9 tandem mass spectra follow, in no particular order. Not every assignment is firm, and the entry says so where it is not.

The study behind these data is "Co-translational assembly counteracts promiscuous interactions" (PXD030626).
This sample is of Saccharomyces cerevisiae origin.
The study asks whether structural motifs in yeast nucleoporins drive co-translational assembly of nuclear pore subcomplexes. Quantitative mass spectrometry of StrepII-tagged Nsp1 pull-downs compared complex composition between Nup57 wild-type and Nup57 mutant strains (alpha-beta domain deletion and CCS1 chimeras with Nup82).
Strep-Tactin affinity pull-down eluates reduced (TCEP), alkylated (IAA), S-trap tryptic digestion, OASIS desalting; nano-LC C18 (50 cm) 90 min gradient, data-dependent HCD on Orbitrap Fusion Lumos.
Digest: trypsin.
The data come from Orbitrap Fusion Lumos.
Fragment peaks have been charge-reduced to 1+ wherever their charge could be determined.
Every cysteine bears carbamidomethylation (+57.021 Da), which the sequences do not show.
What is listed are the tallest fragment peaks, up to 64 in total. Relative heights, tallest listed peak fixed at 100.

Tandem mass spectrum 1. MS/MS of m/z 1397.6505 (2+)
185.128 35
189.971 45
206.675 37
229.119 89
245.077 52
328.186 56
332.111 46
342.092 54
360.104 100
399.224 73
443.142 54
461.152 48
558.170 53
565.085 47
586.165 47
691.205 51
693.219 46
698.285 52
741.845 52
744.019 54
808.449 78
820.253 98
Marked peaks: 693.22: y6; 229.12: b2 +DI; 328.19: b3 +V; 399.22: b4 +A; 332.11: int. SED; 342.09: int. DED-H2O; 360.10: int. DED; 461.15: int. ESED
Peptide: DIVADKPILGFNAFAALESEDEDDEA (weak)

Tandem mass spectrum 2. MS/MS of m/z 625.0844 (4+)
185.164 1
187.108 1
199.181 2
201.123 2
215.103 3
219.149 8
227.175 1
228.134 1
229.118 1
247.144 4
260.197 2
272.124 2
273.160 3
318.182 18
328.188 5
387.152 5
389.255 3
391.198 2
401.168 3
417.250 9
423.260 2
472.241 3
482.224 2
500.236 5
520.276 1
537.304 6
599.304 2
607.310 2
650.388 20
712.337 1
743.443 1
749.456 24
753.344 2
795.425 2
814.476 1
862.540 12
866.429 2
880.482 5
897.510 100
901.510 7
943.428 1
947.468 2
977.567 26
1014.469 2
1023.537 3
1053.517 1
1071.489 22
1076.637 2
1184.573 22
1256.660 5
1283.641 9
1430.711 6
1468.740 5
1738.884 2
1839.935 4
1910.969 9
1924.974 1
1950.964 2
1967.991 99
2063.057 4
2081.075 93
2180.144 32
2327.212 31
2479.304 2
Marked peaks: 897.51: y8; 1256.66: y11 +MID; 1468.74: y13 +PD; 1738.88: y15 +NR; 1839.94: y16 +T; 1910.97: y17 +A; 1967.99: y18 +G; 2081.08: y19 +I; 2180.14: y20 +V; 2327.21: y21 +F; 318.18: b3 +GIF; 417.25: b4 +V; 880.48: y8-NH3; 947.47: y17-NH3(2+); 1950.96: y18-NH3; 2063.06: y19-H2O; 389.26: a4; 201.12: int. ID-CO; 219.15: int. FV-CO; 229.12: int. ID; 247.14: int. FV
Peptide: GIFVIGATNRPDMIDPAMLRPGR (strong)
Intensity explained: 66%
Protein's organism: Saccharomyces cerevisiae

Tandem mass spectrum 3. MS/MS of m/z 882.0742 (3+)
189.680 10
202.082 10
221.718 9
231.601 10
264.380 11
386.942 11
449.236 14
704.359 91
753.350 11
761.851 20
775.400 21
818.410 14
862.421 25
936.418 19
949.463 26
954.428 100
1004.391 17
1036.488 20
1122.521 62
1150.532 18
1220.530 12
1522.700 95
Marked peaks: 449.24: y4; 704.36: y7 +PSA; 775.40: y8 +A; 862.42: y9 +S; 949.46: y10 +S; 1036.49: y11 +S; 1150.53: y12 +N; 1522.70: y16; 761.85: y16(2+); 753.35: b8; 954.43: b10 +SN; 1122.52: b12 +PA; 936.42: b10-H2O; 202.08: int. SN
Peptide: THSGPTTASNPAPSSTNSSSAPSATNSK (strong)
Intensity explained: 85%
Protein's organism: Saccharomyces cerevisiae

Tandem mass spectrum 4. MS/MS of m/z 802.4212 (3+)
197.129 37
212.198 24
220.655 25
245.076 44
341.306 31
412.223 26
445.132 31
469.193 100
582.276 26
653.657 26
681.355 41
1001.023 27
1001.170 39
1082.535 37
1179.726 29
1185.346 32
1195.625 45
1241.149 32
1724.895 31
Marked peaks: 1082.54: y9; 1195.63: y10 +L; 1724.90: y15; 469.19: b4; 582.28: b5 +L; 681.36: b6 +V; 197.13: a2; 245.08: int. ED
Peptide: [-17.0265]-QIEDLVPVYAVLDYTNSEIIK (strong)
Intensity explained: 53%
Protein's organism: Saccharomyces cerevisiae

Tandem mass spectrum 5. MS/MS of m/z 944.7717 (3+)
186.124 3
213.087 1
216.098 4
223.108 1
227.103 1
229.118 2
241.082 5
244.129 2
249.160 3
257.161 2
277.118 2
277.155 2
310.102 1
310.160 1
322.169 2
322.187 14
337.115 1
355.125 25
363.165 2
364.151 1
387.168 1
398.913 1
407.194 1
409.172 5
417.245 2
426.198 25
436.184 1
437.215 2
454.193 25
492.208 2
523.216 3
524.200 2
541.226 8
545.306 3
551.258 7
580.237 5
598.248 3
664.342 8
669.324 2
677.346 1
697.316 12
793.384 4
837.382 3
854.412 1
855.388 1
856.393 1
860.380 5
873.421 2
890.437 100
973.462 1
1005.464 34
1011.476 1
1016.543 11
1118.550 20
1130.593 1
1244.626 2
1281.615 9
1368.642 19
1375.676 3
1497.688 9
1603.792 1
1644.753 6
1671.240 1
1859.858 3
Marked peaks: 322.19: y2 +FR; 437.22: y3 +D; 551.26: y4 +N; 664.34: y5 +I; 793.38: y6 +E; 890.44: y7 +P; 1005.46: y8 +D; 1118.55: y9 +I; 1281.62: y10 +Y; 1368.64: y11 +S; 1497.69: y12 +E; 1644.75: y13 +F; 1859.86: y15 +SQ; 241.08: b2 +[-17.0265]-QE; 355.13: b3 +N; 454.19: b4 +V; 541.23: b5 +S; 598.25: b6 +G; 697.32: b7 +V; 860.38: b8 +Y; 973.46: b9 +L; 337.12: b3-H2O; 436.18: b4-H2O; 523.22: b5-H2O; 524.20: b5-NH3; 580.24: b6-H2O; 213.09: a2; 426.20: a4; 669.32: a7; 216.10: int. SQ; 227.10: int. PE; 229.12: int. ID; 244.13: int. VSG; 249.16: int. YL-CO; 277.12: int. FE; 277.16: int. YL; 363.17: int. SQF; 364.15: int. FES; 407.19: int. SGVY; 492.21: int. SQFE
Peptide: [-17.0265]-QENVSGVYLSQFESYIDPEINDFR (very strong)
Intensity explained: 88%
Protein's organism: Saccharomyces cerevisiae

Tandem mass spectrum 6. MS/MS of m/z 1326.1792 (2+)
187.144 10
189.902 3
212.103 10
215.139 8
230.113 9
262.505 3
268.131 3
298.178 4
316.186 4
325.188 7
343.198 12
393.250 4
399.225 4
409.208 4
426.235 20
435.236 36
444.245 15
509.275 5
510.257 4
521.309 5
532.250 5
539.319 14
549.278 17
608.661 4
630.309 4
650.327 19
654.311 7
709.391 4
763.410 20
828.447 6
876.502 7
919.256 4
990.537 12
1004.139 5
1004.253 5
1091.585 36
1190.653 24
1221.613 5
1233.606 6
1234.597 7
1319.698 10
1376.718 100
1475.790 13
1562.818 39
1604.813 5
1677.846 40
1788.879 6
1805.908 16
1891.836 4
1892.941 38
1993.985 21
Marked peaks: 435.24: y3 +PYR; 549.28: y4 +N; 650.33: y5 +T; 763.41: y6 +L; 876.50: y7 +L; 990.54: y8 +N; 1091.59: y9 +T; 1190.65: y10 +V; 1319.70: y11 +E; 1376.72: y12 +G; 1475.79: y13 +V; 1562.82: y14 +S; 1677.85: y15 +D; 1805.91: y16 +Q; 1892.94: y17 +S; 1993.99: y18 +T; 215.14: b2 +TI; 343.20: b3 +Q; 444.25: b4 +T; 532.25: y4-NH3; 1788.88: y16-NH3; 325.19: b3-H2O; 426.24: b4-H2O; 539.32: b5-H2O; 828.45: b8-H2O; 187.14: a2; 212.10: int. NP; 230.11: int. QT; 298.18: int. TLT-H2O; 316.19: int. TLT
Peptide: TIQTLTTSQDSVGEVTNLLTNPYR (very strong)
Intensity explained: 86%
Protein's organism: Saccharomyces cerevisiae

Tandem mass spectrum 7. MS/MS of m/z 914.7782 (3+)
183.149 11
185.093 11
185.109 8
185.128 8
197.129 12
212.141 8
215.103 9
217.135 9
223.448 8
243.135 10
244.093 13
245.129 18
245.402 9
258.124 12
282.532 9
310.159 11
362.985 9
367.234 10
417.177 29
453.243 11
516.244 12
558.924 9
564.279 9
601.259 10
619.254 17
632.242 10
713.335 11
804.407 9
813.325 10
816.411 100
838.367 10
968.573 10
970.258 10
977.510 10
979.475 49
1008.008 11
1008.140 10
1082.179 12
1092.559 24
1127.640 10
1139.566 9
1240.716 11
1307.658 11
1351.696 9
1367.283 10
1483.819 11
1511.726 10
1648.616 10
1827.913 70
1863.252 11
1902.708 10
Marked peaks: 816.41: y7; 979.48: y8 +Y; 1092.56: y9 +L; 804.41: y14(2+); 838.37: b7; 417.18: int. PGFD; 516.24: int. PGFDV; 601.26: int. PSPGFD
Peptide: YTMEDVVLPSPGFDVLYPSNEELK (weak)

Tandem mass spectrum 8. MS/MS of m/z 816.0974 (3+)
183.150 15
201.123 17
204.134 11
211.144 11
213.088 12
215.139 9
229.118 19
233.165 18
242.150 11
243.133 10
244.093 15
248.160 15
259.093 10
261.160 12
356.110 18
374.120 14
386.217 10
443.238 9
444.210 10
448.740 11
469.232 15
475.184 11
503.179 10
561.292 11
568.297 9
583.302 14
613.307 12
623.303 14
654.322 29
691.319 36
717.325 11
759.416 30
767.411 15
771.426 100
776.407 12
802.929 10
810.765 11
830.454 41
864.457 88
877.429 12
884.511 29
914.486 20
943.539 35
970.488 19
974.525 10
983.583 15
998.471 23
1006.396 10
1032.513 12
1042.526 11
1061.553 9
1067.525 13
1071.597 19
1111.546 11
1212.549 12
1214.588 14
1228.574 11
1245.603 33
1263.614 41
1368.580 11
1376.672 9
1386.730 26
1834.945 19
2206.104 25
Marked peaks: 204.13: y2 +GK; 561.29: y5 +EEV; 771.43: y7 +PI; 386.22: y7(2+); 884.51: y8 +I; 983.58: y9 +V; 261.16: b2 +FI; 1245.60: b13; 1228.57: b13-NH3; 233.17: a2; 469.23: int. PIEE; 568.30: int. PIEEV
Peptide: FIAVNWNASGGGAFAVIPIEEVGK (strong)
Intensity explained: 23%
Protein's organism: Saccharomyces cerevisiae

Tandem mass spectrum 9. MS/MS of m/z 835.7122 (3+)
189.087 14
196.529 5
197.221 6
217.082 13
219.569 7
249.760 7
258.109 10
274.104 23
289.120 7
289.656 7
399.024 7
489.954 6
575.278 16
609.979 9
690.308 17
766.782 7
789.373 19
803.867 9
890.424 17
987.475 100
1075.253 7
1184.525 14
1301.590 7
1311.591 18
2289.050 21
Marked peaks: 575.28: y5; 690.31: y6 +D; 789.37: y7 +V; 890.42: y8 +T; 987.48: y9 +P; 1301.59: y12 +ANE; 2289.05: y21; 217.08: b2 +SE; 274.10: b3 +G; 189.09: a2; 258.11: int. EGA
Peptide: SEGAEEESKKEANEPTVDDVADR (strong)
Intensity explained: 69%
Protein's organism: Saccharomyces cerevisiae